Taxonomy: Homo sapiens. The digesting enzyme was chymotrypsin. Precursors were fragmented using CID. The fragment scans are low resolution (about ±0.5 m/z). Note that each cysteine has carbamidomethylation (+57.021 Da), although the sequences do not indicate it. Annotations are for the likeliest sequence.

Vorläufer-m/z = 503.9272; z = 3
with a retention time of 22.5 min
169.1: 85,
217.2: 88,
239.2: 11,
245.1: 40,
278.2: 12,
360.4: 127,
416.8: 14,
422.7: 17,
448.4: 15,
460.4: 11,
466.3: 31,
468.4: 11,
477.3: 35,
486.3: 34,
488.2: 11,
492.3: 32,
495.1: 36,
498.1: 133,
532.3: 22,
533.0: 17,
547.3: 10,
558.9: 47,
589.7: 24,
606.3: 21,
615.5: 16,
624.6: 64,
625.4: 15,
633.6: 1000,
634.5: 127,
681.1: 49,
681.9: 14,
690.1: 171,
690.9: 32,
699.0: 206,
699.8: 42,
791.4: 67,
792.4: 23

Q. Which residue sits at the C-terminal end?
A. That is methionine (M).

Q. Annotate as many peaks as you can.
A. 477.3: y4+; 606.3: y5+ +E; 360.4: y6++ +L; 532.3: y9++ +KTD; 589.7: y10++ +D; 633.6: y11++ +S; 699.0: y12++ +M; 466.3: y12+++; 245.1: b2+ +LM; 791.4: b7+; 681.1: b12++; 690.1: y12-H2O++; 217.2: a2+; 498.1: p-H2O+++; 792.4: b7+ M+1

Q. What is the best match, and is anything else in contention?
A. LMSDKTDLEAKKM
Match confidence: 99%

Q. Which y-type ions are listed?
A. y4, y5, y6, y9, y10, y11 and y12.

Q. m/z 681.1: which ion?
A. You are looking at b12++ at m/z 681.1, which corresponds to the first 12 residues (LMSDKTDLEAKK), charge 2+.

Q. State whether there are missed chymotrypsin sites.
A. Yes: after L1 and L8 (2 in all).

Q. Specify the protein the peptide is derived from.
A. Mannosyl-oligosaccharide 1,2-alpha-mannosidase IA (MAN1A1, P33908), residues 424 to 436.